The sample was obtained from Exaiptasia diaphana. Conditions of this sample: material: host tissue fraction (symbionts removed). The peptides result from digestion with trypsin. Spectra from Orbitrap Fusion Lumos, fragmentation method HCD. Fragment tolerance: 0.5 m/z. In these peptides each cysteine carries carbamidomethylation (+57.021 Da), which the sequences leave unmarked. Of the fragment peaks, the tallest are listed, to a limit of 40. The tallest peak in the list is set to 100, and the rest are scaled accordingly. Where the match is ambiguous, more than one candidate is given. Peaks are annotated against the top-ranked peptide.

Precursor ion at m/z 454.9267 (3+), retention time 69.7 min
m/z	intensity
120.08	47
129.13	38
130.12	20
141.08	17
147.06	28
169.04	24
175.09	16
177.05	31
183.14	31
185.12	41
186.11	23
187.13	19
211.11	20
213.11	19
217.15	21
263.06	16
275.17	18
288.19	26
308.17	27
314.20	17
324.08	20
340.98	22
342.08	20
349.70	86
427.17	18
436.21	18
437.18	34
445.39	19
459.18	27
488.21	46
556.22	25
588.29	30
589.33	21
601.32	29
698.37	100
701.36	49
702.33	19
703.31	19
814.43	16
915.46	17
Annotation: y1 +K at 147.06 | y2 +K at 275.17 | y4 +AI at 459.18 | y5 +E at 588.29 | y6 +L at 701.36 | y7 +L at 814.43 | y8 +T at 915.46 | b9++ at 488.21 | y1-H2O at 129.13 | b2-NH3 at 169.04 | F immonium at 120.08 | y6 isotope at 702.33
Sequence: ANFDTLLEAIKK (confident)
Molecular formula: C62H103N15O19 | Theoretical neutral mass: 1361.7555 Da | Error: +2.1 ppm | Matched intensity: 32% | Bonds covered: 8 of 11 | From protein: FACT complex subunit (A0A913XVN0) | Residues: 123-134 | Protein's organism: Exaiptasia diaphana | Order not fixed by the main ion series: A1-D4